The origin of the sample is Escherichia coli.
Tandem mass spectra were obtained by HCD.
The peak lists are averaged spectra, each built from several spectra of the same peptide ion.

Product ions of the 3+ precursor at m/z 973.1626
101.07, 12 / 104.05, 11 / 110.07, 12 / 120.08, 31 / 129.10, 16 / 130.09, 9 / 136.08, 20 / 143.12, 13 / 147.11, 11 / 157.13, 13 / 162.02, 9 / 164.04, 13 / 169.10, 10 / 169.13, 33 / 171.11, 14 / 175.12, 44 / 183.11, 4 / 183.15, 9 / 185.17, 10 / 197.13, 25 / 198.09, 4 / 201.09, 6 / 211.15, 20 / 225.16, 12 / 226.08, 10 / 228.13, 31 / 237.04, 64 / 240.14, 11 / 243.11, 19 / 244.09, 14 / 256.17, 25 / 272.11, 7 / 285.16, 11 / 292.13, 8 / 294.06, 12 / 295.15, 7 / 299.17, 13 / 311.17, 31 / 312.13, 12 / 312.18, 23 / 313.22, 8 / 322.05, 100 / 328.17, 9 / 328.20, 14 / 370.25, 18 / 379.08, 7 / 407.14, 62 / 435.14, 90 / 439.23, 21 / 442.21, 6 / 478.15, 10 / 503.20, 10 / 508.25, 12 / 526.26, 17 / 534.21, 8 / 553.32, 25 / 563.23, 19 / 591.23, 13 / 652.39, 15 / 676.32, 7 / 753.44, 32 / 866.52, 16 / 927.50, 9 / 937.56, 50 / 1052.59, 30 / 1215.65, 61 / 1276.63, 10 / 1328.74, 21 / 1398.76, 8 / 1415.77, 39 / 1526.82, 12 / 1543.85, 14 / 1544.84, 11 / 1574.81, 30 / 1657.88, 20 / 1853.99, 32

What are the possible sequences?
M[Oxidation]CGIVGIAGVM[Oxidation]PVNQSIYDALTVLQHR (prob. 98%)

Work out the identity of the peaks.
y1 +R	175.12
y2 +H	312.18
y4 +LQ	553.32
y5 +V	652.39
y6 +T	753.44
y7 +L	866.52
y8 +A	937.56
y9 +D	1052.59
y10 +Y	1215.65
y11 +I	1328.74
y12 +S	1415.77
y14 +NQ	1657.88
y16 +PV	1853.99
y16++	927.50
y2-NH3	295.15
y12-NH3	1398.76
int AGV	228.13
int GIAG	299.17
int PVN	311.17
int PVNQ	439.23
int PVNQS	526.26
imm(Q)	101.07
imm(M)	104.05
imm(H)	110.07
imm(Y)	136.08